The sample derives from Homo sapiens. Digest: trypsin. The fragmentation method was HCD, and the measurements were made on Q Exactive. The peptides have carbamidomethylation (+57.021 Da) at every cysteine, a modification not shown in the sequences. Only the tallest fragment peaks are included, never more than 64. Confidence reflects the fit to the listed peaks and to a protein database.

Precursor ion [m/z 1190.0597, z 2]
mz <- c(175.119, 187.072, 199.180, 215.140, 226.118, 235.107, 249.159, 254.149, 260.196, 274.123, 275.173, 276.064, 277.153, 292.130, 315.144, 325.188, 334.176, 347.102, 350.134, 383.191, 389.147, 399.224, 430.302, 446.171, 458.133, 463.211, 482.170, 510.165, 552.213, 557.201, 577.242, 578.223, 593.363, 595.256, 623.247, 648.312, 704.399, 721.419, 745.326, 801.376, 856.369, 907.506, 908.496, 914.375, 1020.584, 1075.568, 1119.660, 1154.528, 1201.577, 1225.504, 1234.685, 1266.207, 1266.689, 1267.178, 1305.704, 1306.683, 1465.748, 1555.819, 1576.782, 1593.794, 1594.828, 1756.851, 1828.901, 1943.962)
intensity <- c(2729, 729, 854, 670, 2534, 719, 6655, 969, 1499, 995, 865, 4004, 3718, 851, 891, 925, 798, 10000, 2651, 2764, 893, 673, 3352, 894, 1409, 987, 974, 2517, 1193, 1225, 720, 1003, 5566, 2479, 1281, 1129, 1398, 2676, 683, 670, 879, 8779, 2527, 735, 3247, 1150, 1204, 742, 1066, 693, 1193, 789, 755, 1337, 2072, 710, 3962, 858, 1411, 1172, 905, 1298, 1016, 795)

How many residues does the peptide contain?
Number of residues: 19.

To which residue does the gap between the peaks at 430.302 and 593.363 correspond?
The separation is 163.061, consistent with tyrosine (Y) at residue mass 163.063.

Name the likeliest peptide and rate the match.
YLCDAYQCADVIWQYGLLK
Posterior probability: 99%

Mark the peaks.
260.196 [y2] | 430.302 [y4] | 593.363 [y5] | 721.419 [y6] | 907.506 [y7] | 1020.584 [y8] | 1119.660 [y9] | 1234.685 [y10] | 1305.704 [y11] | 1465.748 [y12] | 1593.794 [y13] | 1756.851 [y14] | 277.153 [b2] | 552.213 [b4] | 623.247 [b5] | 914.375 [b7] | 704.399 [y6-NH3] | 1576.782 [y13-NH3] | 249.159 [a2] | 595.256 [a5] | 187.072 [DA internal] | 235.107 [AY internal] | 274.123 [LC internal] | 276.064 [CD internal] | 292.130 [YQ internal] | 315.144 [WQ internal] | 334.176 [YGL internal] | 347.102 [CDA internal] | 350.134 [DAY internal] | 389.147 [LCD internal] | 399.224 [ADVI internal] | 446.171 [CADV internal] | 510.165 [CDAY internal]

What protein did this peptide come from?
Glutathione S-transferase LANCL1 (LANCL1, O43813), residues 298 to 316.

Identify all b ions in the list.
b2, b4, b5 and b7.